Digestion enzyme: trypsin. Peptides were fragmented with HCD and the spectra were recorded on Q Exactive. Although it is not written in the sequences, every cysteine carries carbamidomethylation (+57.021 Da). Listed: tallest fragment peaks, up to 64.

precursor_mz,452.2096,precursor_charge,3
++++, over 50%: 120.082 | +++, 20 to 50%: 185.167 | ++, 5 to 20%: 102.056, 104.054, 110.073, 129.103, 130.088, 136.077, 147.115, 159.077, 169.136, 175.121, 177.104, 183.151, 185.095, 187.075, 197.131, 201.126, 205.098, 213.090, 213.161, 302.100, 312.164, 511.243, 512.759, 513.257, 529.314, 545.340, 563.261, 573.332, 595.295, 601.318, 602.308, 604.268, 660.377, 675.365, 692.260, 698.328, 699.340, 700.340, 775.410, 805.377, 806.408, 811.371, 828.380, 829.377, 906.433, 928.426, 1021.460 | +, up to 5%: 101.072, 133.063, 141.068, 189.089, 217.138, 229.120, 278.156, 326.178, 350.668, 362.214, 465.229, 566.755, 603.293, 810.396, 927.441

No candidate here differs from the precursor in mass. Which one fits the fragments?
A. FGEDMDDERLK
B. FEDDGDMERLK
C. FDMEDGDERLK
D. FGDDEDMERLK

A, which is FGEDMDDERLK. Match counts for b and y ions: 9 for A, 3 for B, 4 for C and 4 for D.

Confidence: very strong
Fragment ions:
- y1+, 147.115
- y4+, 545.340
- y5+, 660.377
- y6+, 775.410
- y7+, 906.433
- y8+, 1021.460
- y8++, 511.243
- y10++, 604.268
- b2+, 205.098
- y1-H2O+, 129.103
- y1-NH3+, 130.088
- y9-H2O++, 566.755
- a2+, 177.104
- int GED, 302.100
- immonium E, 102.056
- immonium M, 104.054
- immonium F, 120.082